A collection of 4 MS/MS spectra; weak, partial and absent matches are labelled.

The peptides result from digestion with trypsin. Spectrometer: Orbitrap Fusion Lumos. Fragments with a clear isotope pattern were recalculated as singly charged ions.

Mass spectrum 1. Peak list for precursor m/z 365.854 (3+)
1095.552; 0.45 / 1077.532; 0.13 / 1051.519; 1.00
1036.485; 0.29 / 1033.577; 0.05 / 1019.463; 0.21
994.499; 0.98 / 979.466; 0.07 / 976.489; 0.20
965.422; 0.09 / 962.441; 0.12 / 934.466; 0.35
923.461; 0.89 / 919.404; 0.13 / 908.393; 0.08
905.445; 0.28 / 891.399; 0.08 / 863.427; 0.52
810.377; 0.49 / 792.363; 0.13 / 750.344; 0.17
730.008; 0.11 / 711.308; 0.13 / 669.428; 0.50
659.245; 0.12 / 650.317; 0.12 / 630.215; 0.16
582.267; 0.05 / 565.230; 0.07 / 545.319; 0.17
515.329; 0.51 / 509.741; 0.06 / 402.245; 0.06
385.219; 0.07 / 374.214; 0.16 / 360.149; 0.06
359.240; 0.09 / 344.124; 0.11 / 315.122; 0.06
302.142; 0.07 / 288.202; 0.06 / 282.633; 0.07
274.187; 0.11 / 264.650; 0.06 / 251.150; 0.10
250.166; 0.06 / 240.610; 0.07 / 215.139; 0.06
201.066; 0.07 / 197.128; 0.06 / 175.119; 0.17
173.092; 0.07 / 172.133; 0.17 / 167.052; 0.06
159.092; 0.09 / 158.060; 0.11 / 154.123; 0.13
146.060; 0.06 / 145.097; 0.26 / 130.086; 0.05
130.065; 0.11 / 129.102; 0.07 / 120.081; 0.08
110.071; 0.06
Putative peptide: TAIVEGLAQR with a calcium ion in place of two protons (+37.947 Da) (unlocalised) (90%)
Annotation: a2 = 145.097, b2 = 173.092, y1 = 175.119, y3 = 374.214, y6 = 711.308, y7-18 = 792.363, y7 = 810.377, y8-18 = 905.445, y8 = 923.461, y9-18 = 976.489, y9 = 994.499, parent = 1095.552

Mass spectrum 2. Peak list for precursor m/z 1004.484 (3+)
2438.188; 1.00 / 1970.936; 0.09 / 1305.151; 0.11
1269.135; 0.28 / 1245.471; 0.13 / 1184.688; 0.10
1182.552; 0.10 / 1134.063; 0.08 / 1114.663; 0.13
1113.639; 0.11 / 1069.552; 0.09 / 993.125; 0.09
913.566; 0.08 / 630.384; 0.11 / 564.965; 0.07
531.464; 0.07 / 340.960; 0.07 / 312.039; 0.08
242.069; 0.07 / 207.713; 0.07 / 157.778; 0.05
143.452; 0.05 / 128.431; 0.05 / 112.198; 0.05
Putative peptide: GMNTAVGDEGGYAPNLGSNAEALAVIAEAVK with a sodium ion in place of a proton (+21.982 Da); the site is not settled (40%)
Annotation: y6 = 630.384, y9 = 913.566, y11 = 1113.639, y24-17^2+ = 1182.552, y12 = 1184.688, b13 = 1245.471, y26^2+ = 1269.135, y25 = 2438.188

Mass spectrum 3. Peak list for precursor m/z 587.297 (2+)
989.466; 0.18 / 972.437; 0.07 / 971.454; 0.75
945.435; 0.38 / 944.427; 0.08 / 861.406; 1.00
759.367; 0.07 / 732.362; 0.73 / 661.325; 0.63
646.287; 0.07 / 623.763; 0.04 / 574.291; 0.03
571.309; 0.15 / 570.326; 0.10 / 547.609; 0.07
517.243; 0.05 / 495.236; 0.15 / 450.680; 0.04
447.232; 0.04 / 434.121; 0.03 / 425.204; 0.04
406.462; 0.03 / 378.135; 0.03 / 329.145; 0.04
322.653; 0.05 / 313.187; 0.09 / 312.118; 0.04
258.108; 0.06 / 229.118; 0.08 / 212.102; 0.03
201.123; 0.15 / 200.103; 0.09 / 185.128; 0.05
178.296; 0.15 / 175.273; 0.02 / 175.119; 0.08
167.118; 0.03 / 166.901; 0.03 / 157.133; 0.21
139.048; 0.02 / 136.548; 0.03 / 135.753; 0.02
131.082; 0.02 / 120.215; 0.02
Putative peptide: LAQEASAE(cam)AAR (70%)
Annotation: a2 = 157.133, b2-18 = 167.118, y1 = 175.119, b2 = 185.128, internal-AQ = 200.103, internal-QE = 258.108, b3 = 313.187, y6-17^2+ = 322.653, internal-AQE = 329.145, b4-17 = 425.204, y9^2+ = 495.236, y5 = 574.291, y6 = 661.325, y7 = 732.362, y8 = 861.406, y9-18 = 971.454, y9-17 = 972.437, y9 = 989.466

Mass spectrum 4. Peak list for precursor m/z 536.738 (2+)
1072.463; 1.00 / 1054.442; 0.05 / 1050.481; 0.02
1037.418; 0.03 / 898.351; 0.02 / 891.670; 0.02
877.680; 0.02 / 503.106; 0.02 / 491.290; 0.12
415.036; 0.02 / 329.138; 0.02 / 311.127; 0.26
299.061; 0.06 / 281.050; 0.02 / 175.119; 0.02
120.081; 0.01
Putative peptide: unidentified